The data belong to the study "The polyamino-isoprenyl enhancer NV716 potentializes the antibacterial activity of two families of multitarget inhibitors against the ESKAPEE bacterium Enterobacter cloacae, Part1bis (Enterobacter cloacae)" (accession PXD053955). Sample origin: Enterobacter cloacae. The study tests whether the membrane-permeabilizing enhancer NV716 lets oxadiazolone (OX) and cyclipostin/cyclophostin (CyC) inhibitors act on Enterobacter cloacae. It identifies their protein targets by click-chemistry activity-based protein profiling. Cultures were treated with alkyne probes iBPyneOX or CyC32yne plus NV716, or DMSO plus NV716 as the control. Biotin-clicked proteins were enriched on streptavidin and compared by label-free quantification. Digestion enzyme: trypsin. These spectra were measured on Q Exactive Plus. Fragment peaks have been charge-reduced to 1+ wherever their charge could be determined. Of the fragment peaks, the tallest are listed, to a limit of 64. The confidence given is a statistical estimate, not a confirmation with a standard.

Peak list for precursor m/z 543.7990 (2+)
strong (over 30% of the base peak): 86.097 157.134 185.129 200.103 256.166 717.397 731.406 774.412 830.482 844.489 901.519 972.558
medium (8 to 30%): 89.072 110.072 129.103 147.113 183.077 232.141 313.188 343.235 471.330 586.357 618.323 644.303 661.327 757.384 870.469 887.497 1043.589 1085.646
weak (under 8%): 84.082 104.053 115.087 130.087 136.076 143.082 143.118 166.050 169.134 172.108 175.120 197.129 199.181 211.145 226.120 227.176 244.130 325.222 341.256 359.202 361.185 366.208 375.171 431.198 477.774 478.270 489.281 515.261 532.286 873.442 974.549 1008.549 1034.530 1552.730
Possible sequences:
#1 AQILEK[+43.0058]EGR	90%
Mods: carbamylation on K6 | Formula: C45H79N15O16 | Share of listed intensity explained: 37% | Bond coverage: 7 of 8 | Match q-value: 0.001 | Order taken from the database: A1-Q2
Fragment annotation: 86.10 (imm. L/I), 172.11 (a2), 175.12 (y1), 183.08 (b2-17), 200.10 (b2), 232.14 (y2), 313.19 (b3), 361.19 (y3), 515.26 (y4-17), 532.29 (y4), 644.30 (y5-17), 661.33 (y5), 757.38 (y6-17), 774.41 (y6), 870.47 (y7-17), 887.50 (y7)